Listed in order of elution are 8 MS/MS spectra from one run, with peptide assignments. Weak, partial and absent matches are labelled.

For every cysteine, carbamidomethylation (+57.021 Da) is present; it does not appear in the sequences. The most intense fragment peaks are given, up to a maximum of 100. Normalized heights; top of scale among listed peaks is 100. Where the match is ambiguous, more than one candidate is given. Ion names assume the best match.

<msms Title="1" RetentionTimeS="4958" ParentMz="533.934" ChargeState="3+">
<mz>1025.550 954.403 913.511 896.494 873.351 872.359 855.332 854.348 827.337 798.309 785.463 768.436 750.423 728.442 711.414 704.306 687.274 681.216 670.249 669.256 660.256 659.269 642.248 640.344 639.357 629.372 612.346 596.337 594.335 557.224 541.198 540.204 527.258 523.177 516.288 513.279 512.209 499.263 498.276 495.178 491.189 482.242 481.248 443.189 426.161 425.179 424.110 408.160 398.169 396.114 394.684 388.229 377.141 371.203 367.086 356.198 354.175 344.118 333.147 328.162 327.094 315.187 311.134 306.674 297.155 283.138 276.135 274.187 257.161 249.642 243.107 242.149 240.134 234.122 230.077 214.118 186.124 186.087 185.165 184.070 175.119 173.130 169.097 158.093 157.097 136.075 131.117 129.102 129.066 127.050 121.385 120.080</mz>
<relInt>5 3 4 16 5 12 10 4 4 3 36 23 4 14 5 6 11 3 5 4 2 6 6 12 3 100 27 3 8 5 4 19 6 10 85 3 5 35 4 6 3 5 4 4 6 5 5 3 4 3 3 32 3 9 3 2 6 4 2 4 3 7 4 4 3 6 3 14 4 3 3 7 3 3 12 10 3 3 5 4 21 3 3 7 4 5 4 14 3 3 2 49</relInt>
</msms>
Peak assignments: no ion series assigned
Best match: no peptide assigned

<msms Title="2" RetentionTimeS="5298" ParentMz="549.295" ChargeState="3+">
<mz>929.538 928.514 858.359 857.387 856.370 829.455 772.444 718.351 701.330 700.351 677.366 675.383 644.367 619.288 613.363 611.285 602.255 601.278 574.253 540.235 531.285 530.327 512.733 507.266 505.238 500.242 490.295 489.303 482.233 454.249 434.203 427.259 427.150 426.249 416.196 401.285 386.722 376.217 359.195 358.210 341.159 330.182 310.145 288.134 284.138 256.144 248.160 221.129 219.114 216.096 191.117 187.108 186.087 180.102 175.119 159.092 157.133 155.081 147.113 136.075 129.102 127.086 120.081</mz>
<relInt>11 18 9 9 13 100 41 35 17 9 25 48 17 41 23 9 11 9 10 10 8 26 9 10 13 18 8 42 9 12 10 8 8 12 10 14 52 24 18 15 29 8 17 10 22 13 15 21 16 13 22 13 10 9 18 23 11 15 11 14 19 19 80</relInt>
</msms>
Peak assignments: 829.46 y7, 120.08 imm F, 386.72 y6²⁺, 675.38 y5, 489.30 y4, 772.44 y6, 619.29 b6, 718.35 b7, 341.16 int(GPW), 376.22 y3, 159.09 imm W, 284.14 int(PW), 191.12 a2, 127.09 int(GP-CO), 129.10 y1-H2O, 359.20 y3-NH3, 928.51 y8, 701.33 b7-NH3, 219.11 b2, 248.16 y2, 155.08 int(GP), 358.21 y3-H2O, 216.10 int(SQ), 256.14 int(PW-CO), 505.24 b5, 147.11 y1, 602.26 b6-NH3, 416.20 b4-H2O, 186.09 int(AN), 288.13 b3-H2O, 434.20 b4, 700.35 b7-H2O, 601.28 b6-H2O, 180.10 y3-NH3²⁺
Best match: FASQANVVGPWIQTK, very high, 99%
Calculated monoisotopic mass: 1644.8624 Da
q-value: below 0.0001

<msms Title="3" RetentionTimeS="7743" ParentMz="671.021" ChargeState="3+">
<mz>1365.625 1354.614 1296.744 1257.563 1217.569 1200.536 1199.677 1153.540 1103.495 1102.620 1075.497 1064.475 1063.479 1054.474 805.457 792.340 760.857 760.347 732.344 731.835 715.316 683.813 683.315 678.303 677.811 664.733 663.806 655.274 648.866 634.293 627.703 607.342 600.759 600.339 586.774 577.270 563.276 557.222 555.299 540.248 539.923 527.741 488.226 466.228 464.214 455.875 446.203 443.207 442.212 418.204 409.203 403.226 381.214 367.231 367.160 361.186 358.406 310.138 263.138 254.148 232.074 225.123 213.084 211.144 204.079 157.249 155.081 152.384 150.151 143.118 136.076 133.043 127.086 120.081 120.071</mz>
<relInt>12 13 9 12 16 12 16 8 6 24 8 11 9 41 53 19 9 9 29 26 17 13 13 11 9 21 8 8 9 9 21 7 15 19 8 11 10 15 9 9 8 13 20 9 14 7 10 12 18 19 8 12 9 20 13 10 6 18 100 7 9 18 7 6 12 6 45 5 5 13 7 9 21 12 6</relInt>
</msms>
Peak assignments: 805.46 y7, 1102.62 y10, 600.34 y11²⁺, 442.21 b4, 715.32 b6, 1199.68 y11, 120.08 imm F, 204.08 a2, 403.23 y7²⁺, 555.30 b5, 133.04 a1, 648.87 y12²⁺, 232.07 b2, 1296.74 y12, 1075.50 b10-H2O
Best match: CAPIICPPPSIPTFATLR, high, 90%
Calculated monoisotopic mass: 2010.0431 Da
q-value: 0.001

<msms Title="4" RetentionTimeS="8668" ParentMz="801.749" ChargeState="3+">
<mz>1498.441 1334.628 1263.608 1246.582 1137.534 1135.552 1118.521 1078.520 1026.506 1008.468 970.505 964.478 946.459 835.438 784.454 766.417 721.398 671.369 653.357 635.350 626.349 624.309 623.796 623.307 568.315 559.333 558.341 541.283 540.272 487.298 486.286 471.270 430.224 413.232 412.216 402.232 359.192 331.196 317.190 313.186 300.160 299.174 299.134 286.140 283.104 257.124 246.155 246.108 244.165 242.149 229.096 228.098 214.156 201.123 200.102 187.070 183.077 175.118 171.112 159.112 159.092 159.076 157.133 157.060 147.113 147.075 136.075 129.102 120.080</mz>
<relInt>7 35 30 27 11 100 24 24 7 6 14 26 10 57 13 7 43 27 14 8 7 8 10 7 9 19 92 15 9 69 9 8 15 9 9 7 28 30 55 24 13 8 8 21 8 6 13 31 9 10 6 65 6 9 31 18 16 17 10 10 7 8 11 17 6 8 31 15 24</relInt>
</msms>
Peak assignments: 1135.55 y11, 558.34 y6, 487.30 y5, 228.10 b3-H2O, 835.44 y8, 317.19 y3, 721.40 y7, 1334.63 y13, 136.08 imm Y, 200.10 int(AQ), 246.11 b3, 331.20 a4, 1263.61 y12, 359.19 b4, 671.37 b7, 1246.58 y12-NH3, 964.48 y9, 1078.52 y10, 313.19 int(IAQ), 1118.52 y11-NH3, 286.14 int(GEV), 187.07 int(GE), 157.06 b2-H2O, 175.12 y1, 430.22 b5, 970.51 b10, 653.36 b7-H2O, 784.45 b8, 246.16 y2, 242.15 int(QL), 171.11 int(LG), 623.80 y12-NH3²⁺, 946.46 y9-H2O, 412.22 b5-H2O, 540.27 b6-H2O, 159.08 int(SA), 147.08 a2, 623.31 y12-H2O²⁺, 402.23 a5, 257.12 int(AQG), 214.16 int(QL-CO)
Best match: SSAIAQLLGEVAQGNENYAGIAAR, very high, 99%
Calculated monoisotopic mass: 2402.2190 Da
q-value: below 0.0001

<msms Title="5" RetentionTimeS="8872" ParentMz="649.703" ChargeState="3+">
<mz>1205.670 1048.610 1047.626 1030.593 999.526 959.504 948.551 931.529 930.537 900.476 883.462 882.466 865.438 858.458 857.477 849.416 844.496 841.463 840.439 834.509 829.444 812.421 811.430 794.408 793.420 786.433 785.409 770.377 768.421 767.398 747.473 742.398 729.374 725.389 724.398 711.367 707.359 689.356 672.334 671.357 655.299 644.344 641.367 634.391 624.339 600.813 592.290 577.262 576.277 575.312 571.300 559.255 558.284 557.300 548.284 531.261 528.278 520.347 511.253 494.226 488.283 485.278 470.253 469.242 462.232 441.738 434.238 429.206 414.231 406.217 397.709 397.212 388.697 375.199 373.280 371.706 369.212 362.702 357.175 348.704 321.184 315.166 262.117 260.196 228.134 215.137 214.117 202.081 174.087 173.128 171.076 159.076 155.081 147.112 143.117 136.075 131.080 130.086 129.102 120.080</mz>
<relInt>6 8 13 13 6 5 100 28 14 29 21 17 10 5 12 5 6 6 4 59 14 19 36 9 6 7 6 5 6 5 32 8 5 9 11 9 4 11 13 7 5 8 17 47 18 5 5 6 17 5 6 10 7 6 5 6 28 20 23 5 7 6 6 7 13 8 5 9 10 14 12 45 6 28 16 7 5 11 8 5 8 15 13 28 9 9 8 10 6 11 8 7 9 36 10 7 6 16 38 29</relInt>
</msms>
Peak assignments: 948.55 y8, 834.51 y7, 634.39 y5, 397.21 b3-NH3, 129.10 y1-H2O, 811.43 b7-H2O, 147.11 y1, 747.47 y6, 900.48 b8, 120.08 imm F, 375.20 int(LNF), 931.53 y8-NH3, 260.20 y2, 528.28 b4, 511.25 b4-NH3, 883.46 b8-NH3, 520.35 y4, 812.42 b7-NH3, 624.34 b5-NH3, 641.37 b5, 882.47 b8-H2O, 130.09 y1-NH3, 373.28 y3, 315.17 int(NSL), 930.54 y8-H2O, 406.22 b7-H2O²⁺, 829.44 b7, 1047.63 y9, 462.23 int(SLNF), 262.12 int(NF), 1030.59 y9-NH3, 724.40 b6-H2O, 362.70 b6-H2O²⁺, 414.23 b3, 202.08 int(NS), 228.13 int(NL), 429.21 int(NSLN), 215.14 int(LT), 725.39 b6-NH3, 214.12 int(VN), 321.18 b5²⁺, 742.40 b6, 441.74 b8-H2O²⁺, 357.18 int(IEN), 159.08 int(SA), 371.71 b6²⁺, 488.28 int(LNFI), 174.09 int(NS-CO), 1205.67 y11, 131.08 int(SA-CO), 557.30 b10²⁺, 548.28 b10-H2O²⁺, 592.29 b11-NH3²⁺, 600.81 b11²⁺
Best match: (+43.01)-KIENLTSAVNSLNFIIK, high, 90%
Calculated monoisotopic mass: 1946.0837 Da
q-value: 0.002

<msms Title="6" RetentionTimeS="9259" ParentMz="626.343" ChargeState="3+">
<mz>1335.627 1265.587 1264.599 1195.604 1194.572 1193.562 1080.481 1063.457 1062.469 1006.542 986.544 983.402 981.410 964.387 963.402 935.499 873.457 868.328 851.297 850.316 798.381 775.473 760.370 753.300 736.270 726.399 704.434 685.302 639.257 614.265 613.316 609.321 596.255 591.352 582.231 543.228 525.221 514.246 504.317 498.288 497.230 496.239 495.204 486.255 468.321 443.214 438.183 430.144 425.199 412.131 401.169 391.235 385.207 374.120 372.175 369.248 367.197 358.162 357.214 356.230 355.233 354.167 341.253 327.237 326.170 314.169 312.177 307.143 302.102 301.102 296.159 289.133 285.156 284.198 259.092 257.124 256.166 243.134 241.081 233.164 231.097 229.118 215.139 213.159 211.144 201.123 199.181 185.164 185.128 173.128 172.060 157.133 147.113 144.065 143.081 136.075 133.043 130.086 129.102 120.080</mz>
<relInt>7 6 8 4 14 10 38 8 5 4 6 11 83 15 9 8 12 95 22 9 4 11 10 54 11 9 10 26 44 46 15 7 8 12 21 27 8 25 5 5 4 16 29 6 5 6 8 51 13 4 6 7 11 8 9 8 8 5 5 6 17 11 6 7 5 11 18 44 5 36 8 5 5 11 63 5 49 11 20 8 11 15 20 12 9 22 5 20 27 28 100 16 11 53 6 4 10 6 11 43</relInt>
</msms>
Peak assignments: 173.13 a2, 201.12 b2, 591.35 y5, 129.10 y1-H2O, 775.47 y7, 147.11 y1, 133.04 imm C(cam), 704.43 y6, 935.50 y8, 391.24 y3, 130.09 y1-NH3, 504.32 y4, 357.21 b4, 1006.54 y9
Best match: TVVGVGAVGMACAISILMK, high, 90%
Calculated monoisotopic mass: 1875.9984 Da
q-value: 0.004

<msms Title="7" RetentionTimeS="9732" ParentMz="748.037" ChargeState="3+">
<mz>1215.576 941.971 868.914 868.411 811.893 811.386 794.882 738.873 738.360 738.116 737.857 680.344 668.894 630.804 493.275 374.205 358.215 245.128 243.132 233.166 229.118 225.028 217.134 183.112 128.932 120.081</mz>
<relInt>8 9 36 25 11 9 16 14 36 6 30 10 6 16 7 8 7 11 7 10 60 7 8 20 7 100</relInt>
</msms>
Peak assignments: 120.08 imm F, 229.12 y2-H2O, 738.36 b13²⁺ 13C, 868.91 b15²⁺ 13C, 737.86 b13²⁺, 868.41 b15²⁺, 630.80 b11²⁺, 245.13 b2, 811.89 b14²⁺ 13C, 680.34 b12²⁺, 811.39 b14²⁺, 217.13 a2, 1215.58 y10-H2O, 374.21 int(PLY), 243.13 int(LE), 358.22 b3
Best match: FPLYNLGFGHNVDFNFLEV, high, 90%
Calculated monoisotopic mass: 2241.0895 Da
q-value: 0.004

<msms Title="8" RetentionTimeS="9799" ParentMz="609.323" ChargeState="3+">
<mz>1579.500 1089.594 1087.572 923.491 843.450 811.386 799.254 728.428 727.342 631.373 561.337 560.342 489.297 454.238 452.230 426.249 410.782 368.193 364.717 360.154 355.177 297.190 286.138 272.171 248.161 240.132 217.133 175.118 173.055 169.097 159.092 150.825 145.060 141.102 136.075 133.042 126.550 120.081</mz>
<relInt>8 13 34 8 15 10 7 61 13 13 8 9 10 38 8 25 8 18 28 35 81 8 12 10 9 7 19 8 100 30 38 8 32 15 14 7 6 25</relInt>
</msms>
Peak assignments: 173.06 b1, 355.18 int(PAW), 728.43 y7, 454.24 b4, 159.09 imm W, 360.15 int(PFD), 1087.57 y10, 145.06 a1, 169.10 int(PA), 364.72 y7²⁺, 120.08 imm F, 368.19 int(PAAQ), 843.45 y8, 141.10 int(PA-CO), 631.37 y6, 286.14 b2, 489.30 y4, 560.34 y5, 248.16 y2, 240.13 int(PAA)
Best match: (+43.01)-EIPAWVPFDPAAQITK, high, 90%
Calculated monoisotopic mass: 1824.9410 Da
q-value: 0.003

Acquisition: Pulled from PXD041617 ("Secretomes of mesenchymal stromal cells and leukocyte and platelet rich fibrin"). organism=Homo sapiens. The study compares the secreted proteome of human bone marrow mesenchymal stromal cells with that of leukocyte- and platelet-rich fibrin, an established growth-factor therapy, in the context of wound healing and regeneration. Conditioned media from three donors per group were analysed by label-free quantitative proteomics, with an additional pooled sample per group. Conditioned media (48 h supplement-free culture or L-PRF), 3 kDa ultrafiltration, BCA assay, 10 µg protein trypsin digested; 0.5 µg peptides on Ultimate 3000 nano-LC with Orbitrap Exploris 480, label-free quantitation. Experimental condition: material: L-PRF conditioned medium; extract: conditioned medium, 3 kDa ultrafiltration. Protein cleavage by trypsin. These are HCD spectra.